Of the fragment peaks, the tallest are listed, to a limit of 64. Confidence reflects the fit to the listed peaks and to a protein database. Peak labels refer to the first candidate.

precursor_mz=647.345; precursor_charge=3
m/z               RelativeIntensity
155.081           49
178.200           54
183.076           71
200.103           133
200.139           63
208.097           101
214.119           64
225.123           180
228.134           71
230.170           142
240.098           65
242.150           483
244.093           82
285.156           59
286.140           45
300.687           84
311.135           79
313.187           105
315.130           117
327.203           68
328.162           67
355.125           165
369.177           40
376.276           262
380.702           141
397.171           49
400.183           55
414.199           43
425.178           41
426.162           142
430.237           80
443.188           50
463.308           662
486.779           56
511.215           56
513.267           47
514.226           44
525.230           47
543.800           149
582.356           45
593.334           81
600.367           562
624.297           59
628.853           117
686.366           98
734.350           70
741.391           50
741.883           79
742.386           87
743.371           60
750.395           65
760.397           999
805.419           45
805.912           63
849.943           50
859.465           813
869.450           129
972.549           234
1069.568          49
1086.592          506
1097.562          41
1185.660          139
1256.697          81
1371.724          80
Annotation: 376.276 y1, 463.308 y2, 600.367 y3, 300.687 y3++, 760.397 y4, 380.702 y4++, 859.465 y5, 430.237 y5++, 972.549 y6, 486.779 y6++, 1086.592 y7, 543.800 y7++, 1185.660 y8, 593.334 y8++, 1256.697 y9, 628.853 y9++, 1371.724 y10, 686.366 y10++, 750.395 y11++, 849.943 y13++, 242.150 b2, 313.187 b3, 582.356 y3-H2O, 742.386 y4-H2O, 743.371 y4-NH3, 1069.568 y7-NH3, 741.391 y11-H2O++, 741.883 y11-NH3++, 805.419 y12-H2O++, 805.912 y12-NH3++, 225.123 b2-NH3, 200.103 int QA, 200.139 int NI-CO, 214.119 int VN, 228.134 int NI, 244.093 int QD, 285.156 int AVN, 286.140 int DAV, 315.130 int QDA, 327.203 int VNI, 328.162 int QAQ, 400.183 int DAVN, 414.199 int QDAV, 443.188 int AQQD, 230.170 whole tag
Putative IDs:
  LQAQQDAVNIVC[+57.0215]HSK[+229.1629] (confidence 0.99)
Monoisotopic mass: 1939.0148 Da; Backbone bonds with an ion: 13 of 14; From protein: 26S proteasome non-ATPase regulatory subunit 4 (Psmd4, O35226); Position in protein: 26-40; Species: Mus musculus

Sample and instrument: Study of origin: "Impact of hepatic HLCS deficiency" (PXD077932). Sampled organism(s): Mus musculus. Sample details: run type: fraction series; material: liver; genotype: Hlcs floxed; time: 24 h fasted; tmt mix: eGFP-injected control and iCre-injected Hlcs liver knockout; fraction: 17. The protein sample was treated with trypsin for digestion. Mass spectrometer Orbitrap Fusion Lumos, fragmentation HCD.